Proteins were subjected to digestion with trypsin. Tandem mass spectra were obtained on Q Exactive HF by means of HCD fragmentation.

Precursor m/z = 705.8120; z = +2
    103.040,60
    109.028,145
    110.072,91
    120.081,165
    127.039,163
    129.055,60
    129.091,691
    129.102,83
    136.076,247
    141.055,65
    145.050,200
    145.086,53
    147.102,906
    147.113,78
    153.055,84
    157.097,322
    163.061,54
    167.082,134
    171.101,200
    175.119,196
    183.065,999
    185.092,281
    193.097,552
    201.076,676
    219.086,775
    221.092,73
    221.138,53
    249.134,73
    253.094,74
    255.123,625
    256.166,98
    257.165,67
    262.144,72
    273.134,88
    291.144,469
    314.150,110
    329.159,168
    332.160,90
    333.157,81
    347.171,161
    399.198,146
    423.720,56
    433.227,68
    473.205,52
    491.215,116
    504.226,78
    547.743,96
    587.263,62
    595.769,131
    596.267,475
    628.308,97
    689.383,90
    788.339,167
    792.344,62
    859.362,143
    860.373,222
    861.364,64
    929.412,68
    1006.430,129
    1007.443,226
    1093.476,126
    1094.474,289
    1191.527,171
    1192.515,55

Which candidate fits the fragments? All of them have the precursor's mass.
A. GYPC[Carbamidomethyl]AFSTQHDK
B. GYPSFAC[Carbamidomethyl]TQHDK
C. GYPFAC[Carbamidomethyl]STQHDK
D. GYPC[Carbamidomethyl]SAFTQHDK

GYPSFAC[Carbamidomethyl]TQHDK (B).

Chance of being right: 99%
Labelled peaks: 110.072 is imm. H, 120.081 is imm. F, 129.102 is y1-H2O+, 136.076 is imm. Y, 147.113 is y1+, 193.097 is a2+, 221.092 is b2+, 262.144 is y2+, 399.198 is y3+, 587.263 is y10-NH3++, 595.769 is y10++, 628.308 is y5+, 788.339 is y6+, 859.362 is y7+, 1006.430 is y8+, 1093.476 is y9+